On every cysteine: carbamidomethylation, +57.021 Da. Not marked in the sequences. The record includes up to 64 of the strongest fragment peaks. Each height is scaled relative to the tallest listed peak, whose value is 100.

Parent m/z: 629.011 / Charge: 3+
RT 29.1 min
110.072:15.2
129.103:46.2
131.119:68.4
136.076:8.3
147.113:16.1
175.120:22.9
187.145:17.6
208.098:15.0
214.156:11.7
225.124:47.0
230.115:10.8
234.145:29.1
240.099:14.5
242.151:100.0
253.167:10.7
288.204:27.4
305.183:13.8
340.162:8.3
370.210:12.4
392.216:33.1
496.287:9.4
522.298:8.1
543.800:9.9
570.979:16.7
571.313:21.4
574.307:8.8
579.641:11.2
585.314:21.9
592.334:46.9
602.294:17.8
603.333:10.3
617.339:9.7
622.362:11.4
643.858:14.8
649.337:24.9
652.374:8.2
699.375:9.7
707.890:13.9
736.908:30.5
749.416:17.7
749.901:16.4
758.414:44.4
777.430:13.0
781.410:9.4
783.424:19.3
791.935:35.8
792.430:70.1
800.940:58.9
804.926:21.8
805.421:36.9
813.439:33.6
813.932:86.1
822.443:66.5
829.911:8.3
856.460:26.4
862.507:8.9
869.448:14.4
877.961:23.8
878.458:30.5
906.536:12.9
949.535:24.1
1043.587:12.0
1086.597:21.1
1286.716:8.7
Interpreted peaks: 242.15 = b2, 813.93 = y15-NH3++, 822.44 = y15++, 225.12 = b2-NH3, 592.33 = y6, 129.10 = y1-H2O, 758.41 = y14++, 813.44 = y15-H2O++, 392.22 = y4, 878.46 = y16-NH3++ M+1, 234.15 = y2, 949.54 = y9, 877.96 = y16-NH3++, 1086.60 = y10, 749.42 = y7, 749.90 = y14-NH3++, 147.11 = y1, 110.07 = immonium H, 643.86 = y12++, 707.89 = y13++, 305.18 = y3, 370.21 = b3, 214.16 = a2, 230.12 = internal QT, 543.80 = y10++, 699.38 = y13-NH3++, 862.51 = y8, 1286.72 = y12
Peptide candidates: {"LQQTQSLHSLR[Deamidated]SISASK": "confident, 99%"}
Elemental formula: C79H137N25O28
Explained intensity: 52%
Taxon: Homo sapiens
Observed mass: 1884.011 Da
Order not fixed by the main ion series: L1-Q2, S6-L7, S12-I13

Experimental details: The sample under study is from Homo sapiens. Protease for the digest: trypsin. Spectra were acquired by HCD fragmentation.